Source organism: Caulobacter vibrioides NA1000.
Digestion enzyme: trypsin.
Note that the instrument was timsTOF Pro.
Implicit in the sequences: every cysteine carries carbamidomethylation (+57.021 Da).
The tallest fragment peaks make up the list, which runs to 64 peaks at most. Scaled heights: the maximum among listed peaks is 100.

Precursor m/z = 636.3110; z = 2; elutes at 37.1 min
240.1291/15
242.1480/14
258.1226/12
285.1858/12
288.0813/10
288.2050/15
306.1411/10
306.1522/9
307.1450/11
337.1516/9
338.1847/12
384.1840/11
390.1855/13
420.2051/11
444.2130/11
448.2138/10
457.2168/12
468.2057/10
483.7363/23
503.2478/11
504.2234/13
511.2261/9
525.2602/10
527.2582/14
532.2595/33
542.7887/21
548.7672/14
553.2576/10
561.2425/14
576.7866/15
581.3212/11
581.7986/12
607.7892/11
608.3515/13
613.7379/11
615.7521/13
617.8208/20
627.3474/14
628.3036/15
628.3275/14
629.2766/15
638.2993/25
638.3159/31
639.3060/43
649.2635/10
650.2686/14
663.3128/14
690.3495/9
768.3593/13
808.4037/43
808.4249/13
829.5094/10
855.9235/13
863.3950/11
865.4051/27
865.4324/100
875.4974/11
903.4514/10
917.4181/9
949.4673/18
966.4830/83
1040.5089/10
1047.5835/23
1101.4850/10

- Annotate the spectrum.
  y2 (338.1847) | y4 (638.2993) | y6 (808.4037) | y7 (865.4324) | y8 (966.4830) | y8++ (483.7363) | b3 (306.1411) | y8-NH3 (949.4673) | y9-NH3++ (548.7672) | y10-H2O++ (576.7866) | b9-NH3 (917.4181)

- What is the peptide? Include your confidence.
  TGFTGGINWYR (99%)

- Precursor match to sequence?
  A theoretical m/z of 636.3120 puts the error at -1.6 ppm.